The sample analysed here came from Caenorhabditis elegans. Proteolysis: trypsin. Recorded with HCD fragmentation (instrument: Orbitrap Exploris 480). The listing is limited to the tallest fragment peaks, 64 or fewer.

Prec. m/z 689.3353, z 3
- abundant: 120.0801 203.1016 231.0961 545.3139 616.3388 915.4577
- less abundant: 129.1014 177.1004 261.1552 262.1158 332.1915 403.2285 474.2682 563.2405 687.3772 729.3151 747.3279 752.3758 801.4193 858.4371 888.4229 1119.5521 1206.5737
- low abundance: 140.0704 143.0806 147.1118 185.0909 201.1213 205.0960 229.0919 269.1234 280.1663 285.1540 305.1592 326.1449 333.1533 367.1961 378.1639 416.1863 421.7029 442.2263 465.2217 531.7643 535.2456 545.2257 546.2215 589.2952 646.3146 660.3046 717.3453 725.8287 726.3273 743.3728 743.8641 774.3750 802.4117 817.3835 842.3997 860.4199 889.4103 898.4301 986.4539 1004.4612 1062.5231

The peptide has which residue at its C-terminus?
K, that is, lysine.

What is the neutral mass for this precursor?
Mass (neutral) 2064.984 Da, computed as (m/z − 1.00728) × 3.

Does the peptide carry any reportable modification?
Modifications to report: none.

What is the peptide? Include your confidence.
TEFGGAPSLSGFGGNAAAAAANK [0.99]

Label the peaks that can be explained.
mz,ion
120.0801,Imm-F
129.1014,y1-H2O
143.0806,int(AA)
147.1118,y1
177.1004,int(FG-CO)
185.0909,int(PS)
201.1213,int(SL)
203.1016,a2
205.0960,int(FG)
229.0919,int(GGN)
231.0961,b2
261.1552,y2
262.1158,int(FGG)
285.1540,int(AAAA)
332.1915,y3
333.1533,int(FGGA)
378.1639,b3
403.2285,y4
442.2263,int(PSLSG)
474.2682,y5
531.7643,y12 2+
535.2456,a6
545.2257,b6-H2O
563.2405,b6
589.2952,int(PSLSGF)
616.3388,y7
660.3046,b7
687.3772,y8
729.3151,b8-H2O
743.3728,y17-H2O 2+
743.8641,y17-NH3 2+
747.3279,b8
752.3758,y17 2+
801.4193,y9
842.3997,b9-H2O
858.4371,y10
860.4199,b9
898.4301,y11-NH3
915.4577,y11
986.4539,b11-H2O
1004.4612,b11
1062.5231,y12
1119.5521,y13
1206.5737,y14

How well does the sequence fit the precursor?
The m/z should be 689.3361 in theory, so the error is -1.2 ppm.

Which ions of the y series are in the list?
y1, y2, y3, y4, y5, y7, y8, y9, y10, y11, y12, y13, y14 and y17.